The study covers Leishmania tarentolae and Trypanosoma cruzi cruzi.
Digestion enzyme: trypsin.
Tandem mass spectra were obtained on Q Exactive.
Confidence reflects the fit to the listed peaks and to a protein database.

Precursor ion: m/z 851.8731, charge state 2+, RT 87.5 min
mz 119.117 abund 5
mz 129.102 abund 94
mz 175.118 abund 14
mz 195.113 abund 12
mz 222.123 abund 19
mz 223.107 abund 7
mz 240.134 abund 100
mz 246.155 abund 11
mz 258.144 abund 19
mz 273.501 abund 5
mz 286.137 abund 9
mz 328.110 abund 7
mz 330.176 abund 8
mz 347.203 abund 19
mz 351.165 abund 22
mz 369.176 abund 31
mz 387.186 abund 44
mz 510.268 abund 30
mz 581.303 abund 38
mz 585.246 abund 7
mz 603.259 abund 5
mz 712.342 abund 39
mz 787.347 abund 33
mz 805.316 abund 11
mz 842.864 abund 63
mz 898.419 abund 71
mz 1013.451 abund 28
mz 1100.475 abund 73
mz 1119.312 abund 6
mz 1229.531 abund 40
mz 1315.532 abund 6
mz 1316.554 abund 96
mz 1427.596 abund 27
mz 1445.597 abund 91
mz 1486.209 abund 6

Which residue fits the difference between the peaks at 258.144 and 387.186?
They sit 129.042 apart, and that matches glutamate (E) (residue mass 129.043).

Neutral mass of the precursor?
1701.732 Da, obtained as 2 × (m/z − 1.00728).

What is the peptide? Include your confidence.
EKESESDWMAYTAR, almost certain, 99%

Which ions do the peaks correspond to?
{"y1": 175.118, "b2-H2O": 240.134, "y2": 246.155, "b2": 258.144, "y3-NH3": 330.176, "y3": 347.203, "b3-H2O": 369.176, "b3": 387.186, "y4": 510.268, "y5": 581.303, "b5-H2O": 585.246, "b5": 603.259, "y6": 712.342, "y13(2+)": 787.347, "b7": 805.316, "precursor-H2O(2+)": 842.864, "y7": 898.419, "y8": 1013.451, "y9": 1100.475, "y10": 1229.531, "y11": 1316.554, "y12-H2O": 1427.596, "y12": 1445.597}

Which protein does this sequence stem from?
LysM domain-containing protein (C4B63_188g53, A0A2V2UPC4, Trypanosoma cruzi), residues 724 to 737; number of other genes with the same peptide: 3.

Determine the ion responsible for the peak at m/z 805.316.
What appears at m/z 805.316 is b7, namely the first 7 residues (EKESESD), charge 1+.